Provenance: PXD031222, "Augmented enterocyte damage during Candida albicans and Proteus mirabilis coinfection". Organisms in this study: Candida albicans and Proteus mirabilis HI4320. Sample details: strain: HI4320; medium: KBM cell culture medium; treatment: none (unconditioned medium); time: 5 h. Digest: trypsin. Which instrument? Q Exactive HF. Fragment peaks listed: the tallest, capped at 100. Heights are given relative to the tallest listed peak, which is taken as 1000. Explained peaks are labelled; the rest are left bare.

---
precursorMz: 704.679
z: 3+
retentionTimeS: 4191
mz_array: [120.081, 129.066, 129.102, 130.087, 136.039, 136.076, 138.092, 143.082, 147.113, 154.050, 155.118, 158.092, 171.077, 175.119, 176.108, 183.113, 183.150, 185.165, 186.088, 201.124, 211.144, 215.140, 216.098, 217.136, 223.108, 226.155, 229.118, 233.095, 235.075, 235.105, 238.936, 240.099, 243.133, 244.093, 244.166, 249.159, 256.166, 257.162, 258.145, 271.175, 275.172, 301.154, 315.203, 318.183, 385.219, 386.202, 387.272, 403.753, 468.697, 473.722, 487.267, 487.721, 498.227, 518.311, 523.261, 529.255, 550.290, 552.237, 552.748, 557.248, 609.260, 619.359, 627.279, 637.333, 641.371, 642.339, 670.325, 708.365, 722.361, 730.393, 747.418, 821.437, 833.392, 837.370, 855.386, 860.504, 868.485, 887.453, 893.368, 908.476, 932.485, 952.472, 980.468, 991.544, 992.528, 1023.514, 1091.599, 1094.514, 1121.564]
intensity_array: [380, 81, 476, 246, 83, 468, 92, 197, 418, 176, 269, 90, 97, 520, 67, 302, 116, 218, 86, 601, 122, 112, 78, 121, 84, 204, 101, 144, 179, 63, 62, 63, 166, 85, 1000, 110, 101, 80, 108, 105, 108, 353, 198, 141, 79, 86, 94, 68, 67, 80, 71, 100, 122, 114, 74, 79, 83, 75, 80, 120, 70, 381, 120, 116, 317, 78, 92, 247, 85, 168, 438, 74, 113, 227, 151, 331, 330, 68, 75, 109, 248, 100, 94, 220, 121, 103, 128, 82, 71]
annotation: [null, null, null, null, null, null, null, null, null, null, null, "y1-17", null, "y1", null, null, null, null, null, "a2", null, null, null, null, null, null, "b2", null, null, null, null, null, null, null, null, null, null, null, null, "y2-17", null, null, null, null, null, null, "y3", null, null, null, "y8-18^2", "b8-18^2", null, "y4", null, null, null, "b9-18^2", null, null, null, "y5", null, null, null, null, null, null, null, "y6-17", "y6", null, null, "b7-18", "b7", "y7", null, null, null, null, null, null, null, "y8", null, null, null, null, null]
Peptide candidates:
  EVEERPDHEMLQTMVLR | 0.99
Modifications: none
Chemical formula: C88H146N26O30S2
Bonds covered: 9 of 16
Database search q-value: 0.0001
Source protein: Ribonuclease R (rnr, B4F273)
Location: 525-541
Protein's organism: Proteus mirabilis
Observed mass: 2111.015 Da
Further peaks fit a co-eluting peptide: FTGNHLYFIAPK, charge 2, m/z 704.37; its peaks: y1 147.11, y2 244.17, y3 315.20, b5 557.25, b7 833.39, b8 980.47